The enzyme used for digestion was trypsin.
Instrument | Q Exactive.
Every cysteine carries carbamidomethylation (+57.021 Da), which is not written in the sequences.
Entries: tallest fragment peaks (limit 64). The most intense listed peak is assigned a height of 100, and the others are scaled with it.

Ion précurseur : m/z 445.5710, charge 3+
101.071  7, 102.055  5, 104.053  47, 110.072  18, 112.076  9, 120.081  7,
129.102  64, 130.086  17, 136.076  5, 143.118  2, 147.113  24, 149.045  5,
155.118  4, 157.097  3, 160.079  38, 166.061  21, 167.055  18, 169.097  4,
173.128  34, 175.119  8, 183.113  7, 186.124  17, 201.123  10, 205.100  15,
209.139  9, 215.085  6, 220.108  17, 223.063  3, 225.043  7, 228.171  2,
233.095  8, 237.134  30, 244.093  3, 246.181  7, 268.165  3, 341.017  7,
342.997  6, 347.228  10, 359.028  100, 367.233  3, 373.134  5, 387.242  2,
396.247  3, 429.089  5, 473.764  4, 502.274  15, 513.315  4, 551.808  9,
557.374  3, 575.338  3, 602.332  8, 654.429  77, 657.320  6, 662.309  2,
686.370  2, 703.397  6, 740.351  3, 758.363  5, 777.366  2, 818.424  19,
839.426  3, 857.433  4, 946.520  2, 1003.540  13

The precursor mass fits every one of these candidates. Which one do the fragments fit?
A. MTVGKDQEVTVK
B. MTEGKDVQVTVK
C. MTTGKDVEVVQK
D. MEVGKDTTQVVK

A, peptide MTVGKDQEVTVK.

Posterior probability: 99%
Peak identities: 129.10 -> y1-H2O; 104.05 -> immonium M; 147.11 -> y1; 818.42 -> y7; 130.09 -> y1-NH3; 205.10 -> a2; 502.27 -> y9++; 1003.54 -> y9; 347.23 -> y3; 551.81 -> y10++; 602.33 -> y11++; 233.10 -> b2; 246.18 -> y2; 101.07 -> immonium Q; 215.09 -> b2-H2O; 703.40 -> y6; 373.13 -> internal DQE; 102.06 -> immonium E; 473.76 -> y8++; 575.34 -> y5; 686.37 -> y6-NH3; 946.52 -> y8; 228.17 -> y2-H2O